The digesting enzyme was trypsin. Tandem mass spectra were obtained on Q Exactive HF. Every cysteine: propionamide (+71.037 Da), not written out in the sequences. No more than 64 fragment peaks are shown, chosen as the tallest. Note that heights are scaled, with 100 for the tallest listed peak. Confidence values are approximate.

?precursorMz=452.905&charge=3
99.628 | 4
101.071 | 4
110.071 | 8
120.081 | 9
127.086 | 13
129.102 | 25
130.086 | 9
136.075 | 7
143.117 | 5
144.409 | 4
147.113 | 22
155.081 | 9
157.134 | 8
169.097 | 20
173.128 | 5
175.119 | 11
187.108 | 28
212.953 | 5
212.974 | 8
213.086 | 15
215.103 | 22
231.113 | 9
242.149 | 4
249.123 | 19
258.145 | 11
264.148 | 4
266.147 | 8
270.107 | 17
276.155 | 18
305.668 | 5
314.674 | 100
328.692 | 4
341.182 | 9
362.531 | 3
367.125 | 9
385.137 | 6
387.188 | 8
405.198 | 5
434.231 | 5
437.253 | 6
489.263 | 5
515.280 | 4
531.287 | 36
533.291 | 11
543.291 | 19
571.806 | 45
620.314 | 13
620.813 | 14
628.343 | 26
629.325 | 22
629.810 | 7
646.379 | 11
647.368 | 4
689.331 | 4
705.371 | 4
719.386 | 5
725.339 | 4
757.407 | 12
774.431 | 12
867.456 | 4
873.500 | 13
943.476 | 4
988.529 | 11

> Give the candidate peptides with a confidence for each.
VDGPDVQIKEEK
Estimated confidence: 99%

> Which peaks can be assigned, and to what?
y1 at 147.113 | y2 at 276.155 | y3 at 405.198 | y4 at 533.291 | y5 at 646.379 | y6 at 774.431 | y7 at 873.500 | y7^2 at 437.253 | y8 at 988.529 | y9^2 at 543.291 | y9^3 at 362.531 | y10^2 at 571.806 | y11^2 at 629.325 | b2 at 215.103 | y1-H2O at 129.102 | y1-NH3 at 130.086 | y2-H2O at 258.145 | y3-H2O at 387.188 | y4-H2O at 515.280 | y6-NH3 at 757.407 | y11-H2O^2 at 620.314 | y11-NH3^2 at 620.813 | a2 at 187.108 | int GP-CO at 127.086 | int GP at 155.081 | int PD at 213.086 | int QI at 242.149 | int DGP at 270.107 | int DGPD at 385.137 | immonium Q at 101.071